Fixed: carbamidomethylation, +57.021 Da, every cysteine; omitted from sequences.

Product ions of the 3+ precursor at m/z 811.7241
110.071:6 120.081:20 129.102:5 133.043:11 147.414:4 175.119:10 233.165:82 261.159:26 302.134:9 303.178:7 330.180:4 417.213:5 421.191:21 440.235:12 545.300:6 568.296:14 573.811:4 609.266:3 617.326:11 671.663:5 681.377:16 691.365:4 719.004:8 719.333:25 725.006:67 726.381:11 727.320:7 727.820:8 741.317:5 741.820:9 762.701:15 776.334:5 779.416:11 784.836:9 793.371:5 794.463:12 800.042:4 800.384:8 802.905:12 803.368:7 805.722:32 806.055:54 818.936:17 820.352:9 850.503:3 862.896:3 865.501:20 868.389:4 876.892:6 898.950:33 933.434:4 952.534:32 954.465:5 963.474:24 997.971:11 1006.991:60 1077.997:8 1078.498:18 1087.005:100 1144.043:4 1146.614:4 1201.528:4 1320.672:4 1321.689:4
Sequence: FICSECGKAFSGHSALLQHQR
Chance of being right: 99%
PTMs: only the fixed ones
Molecular formula: C104H161N33O31S2
Monoisotopic mass: 2432.1478 Da
Precursor mass error: +1.1 ppm
Share of listed intensity explained: 82%
Backbone bonds with an ion: 18 of 20
Identified fragments:
110.071 6 imm. H
120.081 20 imm. F
129.102 5 unknown
133.043 11 imm. C(cam)
147.414 4 unknown
175.119 10 y1
233.165 82 a2
261.159 26 b2
302.134 9 unknown
303.178 7 y2
330.180 4 unknown
417.213 5 unknown
421.191 21 b3
440.235 12 y3
545.300 6 y9++
568.296 14 y4
573.811 4 y10++
609.266 3 unknown
617.326 11 y11++
671.663 5 y18+++
681.377 16 y5
691.365 4 unknown
719.004 8 unknown
719.333 25 unknown
725.006 67 y19+++
726.381 11 y13++
727.320 7 unknown
727.820 8 unknown
741.317 5 b13++
741.820 9 unknown
762.701 15 y20+++
776.334 5 unknown
779.416 11 unknown
784.836 9 b14++
793.371 5 unknown
794.463 12 y6
800.042 4 unknown
800.384 8 unknown
802.905 12 unknown
803.368 7 unknown
805.722 32 p-H2O+++
806.055 54 p-NH3+++
818.936 17 y15++
820.352 9 b15++
850.503 3 unknown
862.896 3 unknown
865.501 20 y7
868.389 4 b16-NH3++
876.892 6 b16++
898.950 33 y16++
933.434 4 b17++
952.534 32 y8
954.465 5 y17-H2O++
963.474 24 y17++
997.971 11 unknown
1006.991 60 y18++
1077.997 8 y19-H2O++
1078.498 18 y19-NH3++
1087.005 100 y19++
1144.043 4 unknown
1146.614 4 y10
1201.528 4 unknown
1320.672 4 unknown
1321.689 4 unknown

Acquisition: Conditions of this sample: run type: standard. Method used for fragmentation: HCD. Origin: chemical peptide synthesis.